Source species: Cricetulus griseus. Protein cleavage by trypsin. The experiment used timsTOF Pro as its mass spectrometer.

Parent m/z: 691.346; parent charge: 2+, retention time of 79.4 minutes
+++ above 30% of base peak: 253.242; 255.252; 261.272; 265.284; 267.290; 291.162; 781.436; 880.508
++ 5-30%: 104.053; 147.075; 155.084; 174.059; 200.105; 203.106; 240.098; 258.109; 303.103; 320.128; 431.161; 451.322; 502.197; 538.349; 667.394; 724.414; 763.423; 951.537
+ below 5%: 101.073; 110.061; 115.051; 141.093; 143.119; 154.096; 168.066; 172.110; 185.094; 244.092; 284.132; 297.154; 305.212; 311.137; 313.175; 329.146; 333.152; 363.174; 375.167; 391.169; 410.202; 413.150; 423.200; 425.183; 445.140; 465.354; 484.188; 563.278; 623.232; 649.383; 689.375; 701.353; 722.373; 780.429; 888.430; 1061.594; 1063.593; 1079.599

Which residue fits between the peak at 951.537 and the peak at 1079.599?
Peak-to-peak difference 128.062; matches glutamine (Q), residue mass 128.059.

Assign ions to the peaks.
104.053 → immonium M
115.051 → int GG
172.110 → int QA-CO
174.059 → b1
200.105 → int QA
240.098 → int EQ-H2O
244.092 → int GGE
258.109 → int EQ
303.103 → b2
305.212 → cleaved tag
311.137 → int EQA-H2O
329.146 → int EQA
413.150 → b3-H2O
431.161 → b3
451.322 → y1
484.188 → b4-H2O
502.197 → b4
538.349 → y2
649.383 → y3-H2O
667.394 → y3
724.414 → y4
763.423 → y5-H2O
781.436 → y5
880.508 → y6
951.537 → y7
1061.594 → y8-H2O
1079.599 → y8

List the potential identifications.
[Acetyl]-MEQAVGGESK[TMTpro] (90%)

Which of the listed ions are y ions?
y1, y2, y3, y4, y5, y6, y7 and y8.